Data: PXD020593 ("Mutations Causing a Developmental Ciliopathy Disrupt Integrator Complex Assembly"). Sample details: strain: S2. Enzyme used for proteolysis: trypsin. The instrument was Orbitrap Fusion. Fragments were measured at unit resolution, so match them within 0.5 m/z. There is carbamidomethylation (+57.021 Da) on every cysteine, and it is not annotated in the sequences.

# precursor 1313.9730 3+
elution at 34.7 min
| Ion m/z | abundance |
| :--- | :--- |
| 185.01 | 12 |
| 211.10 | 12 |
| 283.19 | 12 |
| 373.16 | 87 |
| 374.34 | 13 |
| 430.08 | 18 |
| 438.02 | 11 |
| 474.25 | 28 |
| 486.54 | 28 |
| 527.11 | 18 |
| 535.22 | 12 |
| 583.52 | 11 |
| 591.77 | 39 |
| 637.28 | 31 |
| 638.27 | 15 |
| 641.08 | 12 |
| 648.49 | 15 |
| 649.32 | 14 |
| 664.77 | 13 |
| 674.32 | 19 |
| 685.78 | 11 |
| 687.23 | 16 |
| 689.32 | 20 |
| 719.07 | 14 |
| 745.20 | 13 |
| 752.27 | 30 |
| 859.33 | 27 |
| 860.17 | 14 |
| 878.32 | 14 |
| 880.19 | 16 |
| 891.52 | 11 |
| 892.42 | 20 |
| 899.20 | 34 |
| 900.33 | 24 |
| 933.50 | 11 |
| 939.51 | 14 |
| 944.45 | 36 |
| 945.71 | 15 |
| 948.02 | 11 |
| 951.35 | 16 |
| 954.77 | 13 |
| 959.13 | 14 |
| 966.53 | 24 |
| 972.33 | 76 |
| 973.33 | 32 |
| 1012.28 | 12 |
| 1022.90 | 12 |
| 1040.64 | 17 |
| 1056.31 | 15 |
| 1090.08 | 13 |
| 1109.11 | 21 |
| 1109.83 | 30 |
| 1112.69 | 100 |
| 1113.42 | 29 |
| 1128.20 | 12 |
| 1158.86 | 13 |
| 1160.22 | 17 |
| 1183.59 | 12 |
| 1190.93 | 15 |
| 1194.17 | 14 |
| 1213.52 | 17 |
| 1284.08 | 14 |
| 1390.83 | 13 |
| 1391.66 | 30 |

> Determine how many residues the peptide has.
37 residues long.

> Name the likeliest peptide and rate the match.
RQELFANLPLLVTTNANNSGATNDGDGGSIFDYTPTR, 0.99

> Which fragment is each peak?
y3: 373.16
y3 M+1: 374.34
b7++: 430.08
y4: 474.25
b9++: 535.22
b10++: 591.77
y5: 637.28
y5 M+1: 638.27
b11++: 648.49
y12++: 664.77
b5: 674.32
b6: 745.20
y6: 752.27
b7: 859.33
b7 M+1: 860.17
b16++: 891.52
y7: 899.20
y7 M+1: 900.33
a8: 944.45
b8: 972.33
b8 M+1: 973.33
y20++: 1022.90
b21++: 1112.69
y11: 1213.52

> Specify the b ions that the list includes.
b5, b6, b7, b8, b9, b10, b11, b16 and b21.